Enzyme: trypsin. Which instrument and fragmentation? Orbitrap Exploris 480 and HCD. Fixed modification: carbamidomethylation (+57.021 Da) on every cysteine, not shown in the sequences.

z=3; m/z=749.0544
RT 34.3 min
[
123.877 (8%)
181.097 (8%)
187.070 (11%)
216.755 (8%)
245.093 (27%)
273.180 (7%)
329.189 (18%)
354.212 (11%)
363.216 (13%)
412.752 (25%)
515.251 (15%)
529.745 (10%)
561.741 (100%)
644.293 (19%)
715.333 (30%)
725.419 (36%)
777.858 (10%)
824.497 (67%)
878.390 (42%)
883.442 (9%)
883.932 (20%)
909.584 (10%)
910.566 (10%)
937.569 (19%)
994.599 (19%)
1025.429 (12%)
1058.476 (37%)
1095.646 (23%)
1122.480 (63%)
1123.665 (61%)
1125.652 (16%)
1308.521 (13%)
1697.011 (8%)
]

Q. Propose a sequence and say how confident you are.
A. RPGTITVVIGEPM(+15.99)YAEGEGPR, highly likely, 90%

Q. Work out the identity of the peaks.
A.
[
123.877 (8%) ?
181.097 (8%) ?
187.070 (11%) internal GE
216.755 (8%) ?
245.093 (27%) internal PM(+15.99)
273.180 (7%) ?
329.189 (18%) y3
354.212 (11%) b7-H2O^2
363.216 (13%) b7^2
412.752 (25%) b8^2
515.251 (15%) y5
529.745 (10%) y10-CH4SO^2
561.741 (100%) y10^2
644.293 (19%) y6
715.333 (30%) y7
725.419 (36%) b7
777.858 (10%) ?
824.497 (67%) b8
878.390 (42%) y8
883.442 (9%) ?
883.932 (20%) ?
909.584 (10%) a9
910.566 (10%) ?
937.569 (19%) b9
994.599 (19%) b10
1025.429 (12%) y9
1058.476 (37%) y10-CH4SO
1095.646 (23%) a11
1122.480 (63%) y10
1123.665 (61%) b11
1125.652 (16%) ?
1308.521 (13%) y12
1697.011 (8%) ?
]